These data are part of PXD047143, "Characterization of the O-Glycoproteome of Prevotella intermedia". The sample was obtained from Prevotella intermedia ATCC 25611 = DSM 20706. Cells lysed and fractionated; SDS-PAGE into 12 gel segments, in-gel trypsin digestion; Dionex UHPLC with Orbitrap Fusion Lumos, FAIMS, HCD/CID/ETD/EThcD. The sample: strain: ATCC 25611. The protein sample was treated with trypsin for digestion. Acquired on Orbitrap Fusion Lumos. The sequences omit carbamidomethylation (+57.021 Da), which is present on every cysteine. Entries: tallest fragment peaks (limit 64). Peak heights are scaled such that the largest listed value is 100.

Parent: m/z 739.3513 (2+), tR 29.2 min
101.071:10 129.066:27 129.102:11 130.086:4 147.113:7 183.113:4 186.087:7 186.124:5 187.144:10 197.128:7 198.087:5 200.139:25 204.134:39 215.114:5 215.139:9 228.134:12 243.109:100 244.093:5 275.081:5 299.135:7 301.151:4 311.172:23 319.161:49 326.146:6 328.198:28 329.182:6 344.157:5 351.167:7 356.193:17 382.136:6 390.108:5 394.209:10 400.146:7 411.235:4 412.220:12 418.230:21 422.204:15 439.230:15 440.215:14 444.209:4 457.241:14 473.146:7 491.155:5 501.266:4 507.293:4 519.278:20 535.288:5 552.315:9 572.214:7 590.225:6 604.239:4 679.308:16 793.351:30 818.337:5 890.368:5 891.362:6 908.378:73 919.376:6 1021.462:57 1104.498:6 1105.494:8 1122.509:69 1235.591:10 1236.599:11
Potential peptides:
* GANLTIDNCTVN[Deamidated]GK	0.99
Mass error: +0.1 ppm | Matched intensity: 85% | Measured neutral mass: 1476.688 Da | Order not shown by the fragments: G1-A2
Explained peaks:
101.071,a2
129.066,b2
129.102,y1-H2O
130.086,y1-NH3
147.113,y1
186.087,int AN
186.124,y2-H2O
187.144,int LT-CO
197.128,int LT-H2O
200.139,int NL-CO
204.134,y2
215.114,a3
215.139,int LT
228.134,int NL
243.109,b3
275.081,int NC
301.151,y3-H2O
311.172,int NLT-H2O
319.161,y3
328.198,a4
329.182,int NLT
356.193,b4
390.108,int DNC
418.230,y4
439.230,b5-H2O
440.215,b5-NH3
444.209,int TIDN
457.241,b5
491.155,int DNCT
501.266,y5-H2O
519.278,y5
552.315,b6-H2O
679.308,y6
793.351,y7
890.368,y8-H2O
908.378,y8
1021.462,y9
1104.498,y10-H2O
1105.494,y10-H2O 13C
1122.509,y10
1235.591,y11
1236.599,y11 13C